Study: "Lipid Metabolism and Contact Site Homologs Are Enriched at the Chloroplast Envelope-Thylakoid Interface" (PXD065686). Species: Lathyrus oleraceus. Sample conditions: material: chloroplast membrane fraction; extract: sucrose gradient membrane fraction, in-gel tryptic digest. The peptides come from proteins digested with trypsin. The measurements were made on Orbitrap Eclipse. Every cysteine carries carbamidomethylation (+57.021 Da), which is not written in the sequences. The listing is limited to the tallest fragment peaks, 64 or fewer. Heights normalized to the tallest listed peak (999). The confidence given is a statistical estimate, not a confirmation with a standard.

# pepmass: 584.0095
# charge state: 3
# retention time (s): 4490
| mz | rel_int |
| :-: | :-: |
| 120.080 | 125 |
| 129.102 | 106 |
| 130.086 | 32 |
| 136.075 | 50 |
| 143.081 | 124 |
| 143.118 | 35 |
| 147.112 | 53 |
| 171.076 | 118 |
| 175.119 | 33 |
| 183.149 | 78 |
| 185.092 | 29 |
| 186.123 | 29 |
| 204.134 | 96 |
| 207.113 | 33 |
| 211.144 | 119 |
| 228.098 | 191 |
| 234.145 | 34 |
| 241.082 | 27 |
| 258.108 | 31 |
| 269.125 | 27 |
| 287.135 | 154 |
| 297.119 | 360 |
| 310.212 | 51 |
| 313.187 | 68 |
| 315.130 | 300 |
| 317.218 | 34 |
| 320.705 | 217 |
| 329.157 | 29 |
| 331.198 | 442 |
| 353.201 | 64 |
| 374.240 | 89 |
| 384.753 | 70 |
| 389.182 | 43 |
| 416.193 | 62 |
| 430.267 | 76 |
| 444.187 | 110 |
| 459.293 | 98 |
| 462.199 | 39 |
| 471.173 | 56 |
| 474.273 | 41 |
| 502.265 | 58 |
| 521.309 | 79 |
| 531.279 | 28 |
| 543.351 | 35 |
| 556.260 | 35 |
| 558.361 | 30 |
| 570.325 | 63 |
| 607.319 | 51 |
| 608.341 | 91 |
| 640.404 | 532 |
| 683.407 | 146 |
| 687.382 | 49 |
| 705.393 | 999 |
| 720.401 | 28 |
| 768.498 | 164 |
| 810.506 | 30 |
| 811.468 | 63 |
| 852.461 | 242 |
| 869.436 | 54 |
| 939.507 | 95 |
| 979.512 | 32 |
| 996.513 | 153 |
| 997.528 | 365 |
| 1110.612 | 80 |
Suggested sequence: KLGVDGIQEGIPLVPSK
Reliability: confident
Could also be: nothing close
Modified residues: none
Molecular formula: C79H136N20O24
Theoretical neutral mass: 1749.0036 Da
Precursor error: +1.7 ppm
Explained intensity: 42%
Precursor neutral mass: 1749.007 Da
Order not shown by the fragments: K1-G6
Fragment annotation: y1 (147.112) | y2 (234.145) | y3 (331.198) | y4 (430.267) | y5 (543.351) | y6 (640.404) | y6^2 (320.705) | y8 (810.506) | b6 (570.325) | b7 (683.407) | b8 (811.468) | b10 (997.528) | b11 (1110.612) | y1-H2O (129.102) | y1-NH3 (130.086) | y3-H2O (313.187) | b10-H2O (979.512) | QEG-H2O internal (297.119) | PLV internal (310.212) | QEG internal (315.130)